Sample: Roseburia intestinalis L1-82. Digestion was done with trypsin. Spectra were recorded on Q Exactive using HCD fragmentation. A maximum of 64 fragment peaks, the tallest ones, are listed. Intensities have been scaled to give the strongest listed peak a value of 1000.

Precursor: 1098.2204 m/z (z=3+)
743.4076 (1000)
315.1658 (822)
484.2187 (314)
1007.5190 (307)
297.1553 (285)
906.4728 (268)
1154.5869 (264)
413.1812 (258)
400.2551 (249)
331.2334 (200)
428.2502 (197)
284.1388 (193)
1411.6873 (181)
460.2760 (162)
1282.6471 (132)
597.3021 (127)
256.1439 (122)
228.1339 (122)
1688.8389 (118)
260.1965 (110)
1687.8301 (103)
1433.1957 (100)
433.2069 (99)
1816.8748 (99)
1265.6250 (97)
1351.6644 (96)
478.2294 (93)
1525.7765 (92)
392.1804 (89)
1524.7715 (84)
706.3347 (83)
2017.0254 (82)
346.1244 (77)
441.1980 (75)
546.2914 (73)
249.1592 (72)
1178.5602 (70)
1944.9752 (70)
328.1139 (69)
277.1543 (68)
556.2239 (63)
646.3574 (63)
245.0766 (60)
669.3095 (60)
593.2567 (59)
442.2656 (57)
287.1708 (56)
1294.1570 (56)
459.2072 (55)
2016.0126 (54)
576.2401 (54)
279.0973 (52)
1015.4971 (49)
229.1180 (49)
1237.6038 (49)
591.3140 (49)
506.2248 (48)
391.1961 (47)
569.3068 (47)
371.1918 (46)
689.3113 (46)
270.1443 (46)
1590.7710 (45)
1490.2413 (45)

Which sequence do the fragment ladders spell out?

Precursor record: m/z 1098.2204 | charge 3+ | neutral mass 3291.639 Da.

Reading the y ions from the C-terminus, with water plus a proton (19.018) as the start:
y2 260.1965: +241.1787 = possibly K + L/I (order not shown)
y3 331.2334: +71.0369 = A
y4 460.2760: +129.0426 = E
y5 646.3574: +186.0814 = W
y6 743.4076: +97.0502 = P
y7 906.4728: +163.0652 = Y
y8 1007.5190: +101.0462 = T
y9 1154.5869: +147.0679 = F
y10 1282.6471: +128.0602 = Q
y11 1411.6873: +129.0402 = E
y12 1524.7715: +113.0842 = L/I
y13 1687.8301: +163.0586 = Y
y14 1816.8748: +129.0447 = E
y15 1944.9752: +128.1004 = K
y16 2016.0126: +71.0374 = A
What remains between the final y ion and the whole peptide (MH+)? 1276.63 = a stretch that the mass alone does not identify

b ladder (N-terminus first), start = proton (1.007):
b? 315.1658: +314.1585 = possibly K + W (order not shown)
b? 428.2502: +113.0844 = L/I
b? 591.3140: +163.0638 = Y
b? 706.3347: +115.0207 = D

b 706.3347 plus y 2016.0126 differs from the neutral mass plus two protons by 571.31 = a stretch that the mass alone does not identify

Reading, N- to C-terminus: (314.1585 Da)LYD(571.31 Da)AKEYLEQFTYPWEA(241.1787 Da) (unresolved stretches are given as masses). Mass does not tell L from I, so L stands for either.

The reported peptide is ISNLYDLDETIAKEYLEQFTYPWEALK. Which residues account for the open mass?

314.1585: ISN, 314.159 by calculation
571.31: LDETI, 571.285 by calculation
241.1787: LK, 241.179 by calculation
Peptide mass: 3291.623 Da (calculated).

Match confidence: 99%
Assigned peaks: 228.1339 (internal NL) | 229.1180 (internal DL) | 245.0766 (internal DE) | 249.1592 (internal LY-CO) | 256.1439 (internal PW-CO) | 260.1965 (y2+) | 277.1543 (internal LY) | 279.0973 (internal YD) | 284.1388 (internal PW) | 287.1708 (a3+) | 297.1553 (b3-H2O+) | 315.1658 (b3+) | 328.1139 (internal DET-H2O) | 331.2334 (y3+) | 346.1244 (internal DET) | 371.1918 (internal LEQ) | 391.1961 (internal NLY) | 392.1804 (internal LYD) | 400.2551 (a4+) | 413.1812 (internal PWE) | 428.2502 (b4+) | 442.2656 (y4-H2O+) | 459.2072 (internal LDET) | 460.2760 (y4+) | 478.2294 (internal SNLY) | 484.2187 (internal PWEA) | 506.2248 (internal NLYD) | 591.3140 (b5+) | 597.3021 (internal PWEAL) | 646.3574 (y5+) | 689.3113 (b6-NH3+) | 706.3347 (b6+) | 743.4076 (y6+) | 906.4728 (y7+) | 1007.5190 (y8+) | 1154.5869 (y9+) | 1237.6038 (y20++) | 1265.6250 (y10-NH3+) | 1282.6471 (y10+) | 1294.1570 (y21++) | 1351.6644 (y22++) | 1411.6873 (y11+) | 1433.1957 (y23++) | 1524.7715 (y12+) | 1525.7765 (y12+ M+1) | 1687.8301 (y13+) | 1688.8389 (y13+ M+1) | 1816.8748 (y14+) | 1944.9752 (y15+) | 2016.0126 (y16+) | 2017.0254 (y16+ M+1)